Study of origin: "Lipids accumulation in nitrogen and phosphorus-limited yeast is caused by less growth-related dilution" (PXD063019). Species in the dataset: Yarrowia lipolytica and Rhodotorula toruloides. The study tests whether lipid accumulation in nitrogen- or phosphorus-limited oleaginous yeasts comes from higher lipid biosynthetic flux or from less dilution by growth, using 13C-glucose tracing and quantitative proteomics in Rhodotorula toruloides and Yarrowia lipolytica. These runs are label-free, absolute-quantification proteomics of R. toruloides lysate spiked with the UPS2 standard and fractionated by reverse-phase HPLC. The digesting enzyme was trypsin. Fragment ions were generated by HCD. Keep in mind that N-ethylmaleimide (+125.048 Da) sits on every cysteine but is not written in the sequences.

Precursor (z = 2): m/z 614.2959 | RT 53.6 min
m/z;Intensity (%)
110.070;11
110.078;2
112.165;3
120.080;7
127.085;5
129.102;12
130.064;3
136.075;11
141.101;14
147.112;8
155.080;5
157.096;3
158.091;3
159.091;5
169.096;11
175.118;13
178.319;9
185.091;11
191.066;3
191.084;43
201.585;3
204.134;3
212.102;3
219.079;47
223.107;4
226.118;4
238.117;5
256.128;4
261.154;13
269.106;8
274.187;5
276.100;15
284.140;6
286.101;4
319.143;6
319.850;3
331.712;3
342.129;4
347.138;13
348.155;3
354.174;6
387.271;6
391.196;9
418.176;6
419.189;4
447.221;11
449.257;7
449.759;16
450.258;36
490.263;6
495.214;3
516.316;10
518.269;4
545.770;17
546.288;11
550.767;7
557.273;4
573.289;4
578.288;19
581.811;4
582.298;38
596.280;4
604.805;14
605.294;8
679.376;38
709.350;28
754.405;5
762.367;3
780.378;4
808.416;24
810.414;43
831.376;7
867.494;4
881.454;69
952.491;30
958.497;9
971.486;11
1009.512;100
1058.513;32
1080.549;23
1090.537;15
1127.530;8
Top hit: M(+15.99)AGAAMYELVR
Est. probability: 0.99
PTMs: oxidation on M1 | Molecular formula: C52H86N14O16S2 | Observed mass: 1226.577 Da
Assignments:
mz,ion
175.118,y_1
274.187,y_2
387.271,y_3
516.316,y_4
679.376,y_5
810.414,y_6
881.454,y_7
952.491,y_8
1009.512,y_9
1080.549,y_10
219.079,b_2
276.100,b_3
347.138,b_4
418.176,b_5
158.091,y_1-NH3
155.080,b_2-CH4SO
212.102,b_3-CH4SO
354.174,b_5-CH4SO
191.084,a_2
319.143,a_4
582.298,precursor-CH4SO(2+)
605.294,precursor-H2O(2+)
136.075,Imm-Y